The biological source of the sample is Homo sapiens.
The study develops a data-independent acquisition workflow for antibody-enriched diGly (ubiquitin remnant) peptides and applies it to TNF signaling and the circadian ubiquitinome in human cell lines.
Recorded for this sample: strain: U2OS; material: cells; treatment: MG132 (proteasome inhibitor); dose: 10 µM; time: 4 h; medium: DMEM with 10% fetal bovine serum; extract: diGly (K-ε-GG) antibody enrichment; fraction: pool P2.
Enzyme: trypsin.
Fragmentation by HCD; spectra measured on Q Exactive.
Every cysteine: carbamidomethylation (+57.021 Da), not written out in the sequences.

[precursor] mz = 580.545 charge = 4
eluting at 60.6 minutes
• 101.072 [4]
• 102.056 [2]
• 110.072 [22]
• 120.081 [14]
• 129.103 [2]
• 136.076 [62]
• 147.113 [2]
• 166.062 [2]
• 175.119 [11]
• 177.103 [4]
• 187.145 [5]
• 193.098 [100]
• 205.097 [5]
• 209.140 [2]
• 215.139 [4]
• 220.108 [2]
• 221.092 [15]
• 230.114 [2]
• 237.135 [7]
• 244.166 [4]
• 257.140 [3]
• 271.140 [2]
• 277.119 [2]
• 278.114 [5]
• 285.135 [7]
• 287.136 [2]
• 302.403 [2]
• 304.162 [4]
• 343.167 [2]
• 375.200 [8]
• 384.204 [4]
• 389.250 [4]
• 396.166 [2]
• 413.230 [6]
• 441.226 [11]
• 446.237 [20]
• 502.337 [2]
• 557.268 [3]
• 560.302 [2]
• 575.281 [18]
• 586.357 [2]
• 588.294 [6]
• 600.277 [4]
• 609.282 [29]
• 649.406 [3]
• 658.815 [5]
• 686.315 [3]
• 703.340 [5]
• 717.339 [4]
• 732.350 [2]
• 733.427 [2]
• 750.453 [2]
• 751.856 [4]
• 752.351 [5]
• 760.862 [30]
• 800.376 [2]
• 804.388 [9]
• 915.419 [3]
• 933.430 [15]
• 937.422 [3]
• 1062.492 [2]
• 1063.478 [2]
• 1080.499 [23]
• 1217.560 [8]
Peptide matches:
1) LK(gg)GEM(ox)M(ox)DLQHGSLFLQTPK 0.90
Molecular formula: C100H163N27O32S2
Cleavages seen: 4 of 18
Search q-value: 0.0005
Precursor neutral mass: 2318.151 Da
Residues the ladder does not order: L1-L13, L15-T17
Marked peaks: 110.07 [imm. H]; 120.08 [imm. F]; 244.17 [y2]; 101.07 [imm. Q]; 147.11 [y1]; 129.10 [y1-H2O]; 102.06 [imm. E]; 586.36 [y5]; 733.43 [y6]
Probably mixed in: GYGFVHFETQEAAER (3+, m/z 580.94): 175.12 [y1]; 221.09 [b2]; 278.11 [b3]; 304.16 [y2]; 375.20 [y3]; 446.24 [y4]; 575.28 [y5]; 703.34 [y6]; 804.39 [y7]; 933.43 [y8]; 937.42 [b8]; 1080.50 [y9]; 1217.56 [y10]